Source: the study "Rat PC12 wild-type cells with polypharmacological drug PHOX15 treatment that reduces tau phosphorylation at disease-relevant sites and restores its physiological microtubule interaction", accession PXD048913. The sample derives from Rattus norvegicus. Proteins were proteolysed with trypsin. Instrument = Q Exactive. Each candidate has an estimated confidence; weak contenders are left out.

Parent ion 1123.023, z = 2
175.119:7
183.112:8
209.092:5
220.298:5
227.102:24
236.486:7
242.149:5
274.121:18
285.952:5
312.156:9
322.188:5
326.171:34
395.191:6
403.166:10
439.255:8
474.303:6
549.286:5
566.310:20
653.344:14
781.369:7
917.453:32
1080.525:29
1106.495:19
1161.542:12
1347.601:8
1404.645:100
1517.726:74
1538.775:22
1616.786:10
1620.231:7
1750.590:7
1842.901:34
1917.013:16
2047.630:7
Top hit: LC[Carbamidomethyl]EPEVLGSVEDTYSPFFR
Reliability: 0.99
Lower-ranked matches: none
PTMs: carbamidomethylation on C2
Molecular formula: C101H149N23O33S
Theoretical neutral mass: 2244.0409 Da
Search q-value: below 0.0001
Measured neutral mass: 2244.031 Da
Order taken from the database: L1-C2, P4-E5, G8-D12, T13-Y14, P16-F17
Marked peaks:
175.119	y1
209.092	internal-EP-H2O
227.102	internal-EP
274.121	b2
322.188	y2
326.171	internal-PEV
403.166	b3
439.255	internal-PEVL
549.286	y4-NH3
566.310	y4
653.344	y5
917.453	y7
1404.645	y12
1517.726	y13
1616.786	y14
1842.901	y16